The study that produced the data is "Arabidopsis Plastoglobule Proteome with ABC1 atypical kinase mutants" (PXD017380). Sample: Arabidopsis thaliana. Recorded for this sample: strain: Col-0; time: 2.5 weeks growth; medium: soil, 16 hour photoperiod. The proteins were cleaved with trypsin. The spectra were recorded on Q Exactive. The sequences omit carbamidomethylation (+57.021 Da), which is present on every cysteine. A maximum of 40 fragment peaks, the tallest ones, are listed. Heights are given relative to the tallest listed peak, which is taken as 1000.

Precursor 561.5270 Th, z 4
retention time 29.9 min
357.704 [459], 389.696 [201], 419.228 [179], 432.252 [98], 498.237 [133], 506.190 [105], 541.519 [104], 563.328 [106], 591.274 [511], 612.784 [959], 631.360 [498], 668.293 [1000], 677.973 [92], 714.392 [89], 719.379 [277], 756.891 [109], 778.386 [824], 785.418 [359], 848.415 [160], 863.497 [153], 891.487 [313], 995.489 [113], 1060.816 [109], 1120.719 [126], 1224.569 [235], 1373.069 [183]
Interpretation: VIRDFM[+15.9949]IQGGDFEKGN[+0.9840]GTGGK
Est. probability: 90%
PTMs: oxidation on M6 and deamidation on N16
Molecular formula: C96H151N27O33S
Theoretical neutral mass: 2242.0688 Da
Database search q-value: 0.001
Protein: Photosynthetic NDH subunit of lumenal location 5, chloroplastic (PNSL5, Q9ASS6)
Taxon: Arabidopsis thaliana
Identified fragments:
389.696  b6(2+)
419.228  y5
498.237  y10(2+)
591.274  y7
612.784  y13(2+)
631.360  b5
668.293  y14-NH3(2+)
719.379  y8
778.386  b6
848.415  y9
891.487  b7
995.489  y10
1224.569  y13